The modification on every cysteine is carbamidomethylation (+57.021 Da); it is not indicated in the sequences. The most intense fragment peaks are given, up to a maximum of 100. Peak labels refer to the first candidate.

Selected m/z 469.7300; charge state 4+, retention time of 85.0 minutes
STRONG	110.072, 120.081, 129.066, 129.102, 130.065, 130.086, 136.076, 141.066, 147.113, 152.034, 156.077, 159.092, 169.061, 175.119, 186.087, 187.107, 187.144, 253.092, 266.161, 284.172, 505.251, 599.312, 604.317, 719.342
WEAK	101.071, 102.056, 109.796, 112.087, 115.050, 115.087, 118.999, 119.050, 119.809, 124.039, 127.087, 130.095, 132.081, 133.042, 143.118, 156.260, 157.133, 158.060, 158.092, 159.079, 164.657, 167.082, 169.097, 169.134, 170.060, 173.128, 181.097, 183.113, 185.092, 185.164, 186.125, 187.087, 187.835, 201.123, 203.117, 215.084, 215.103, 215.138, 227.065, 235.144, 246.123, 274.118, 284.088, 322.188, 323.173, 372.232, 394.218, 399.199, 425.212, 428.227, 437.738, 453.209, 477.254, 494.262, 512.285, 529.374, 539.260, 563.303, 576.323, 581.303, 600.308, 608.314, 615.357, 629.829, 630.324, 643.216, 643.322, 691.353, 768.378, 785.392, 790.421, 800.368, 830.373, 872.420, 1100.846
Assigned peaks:
| m/z | ion |
|---|---|
| 101.071 | Imm-Q |
| 110.072 | Imm-H |
| 112.087 | Imm-R-NH3 |
| 129.102 | y1-H2O |
| 130.086 | y1-NH3 |
| 136.076 | Imm-Y |
| 147.113 | y1 |
| 158.092 | a2 |
| 159.092 | Imm-W |
| 169.061 | b2-NH3 |
| 186.087 | b2 |
| 266.161 | y2-H2O |
| 284.088 | b3-NH3 |
| 284.172 | y2 |
| 399.199 | y3 |
| 428.227 | int(DVGR) |
| 453.209 | b8++ |
| 512.285 | y4 |
| 581.303 | y5-H2O |
| 599.312 | y5 |
| 768.378 | y6-NH3 |
| 785.392 | y6 |
| 872.420 | y7 |
Candidate: GQDVGRYQ[+0.9840]VSWSLDHK 0.95
PTMs: deamidation on Q8
Chemical formula: C82H122N24O27
Theoretical neutral mass: 1874.8911 Da
Share of listed intensity explained: 44%
Species: Homo sapiens

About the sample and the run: The material is from Homo sapiens. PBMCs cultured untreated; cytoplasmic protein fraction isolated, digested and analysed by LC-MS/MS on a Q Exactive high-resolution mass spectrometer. The peptides come from proteins digested with trypsin. Peptide fragmentation: HCD.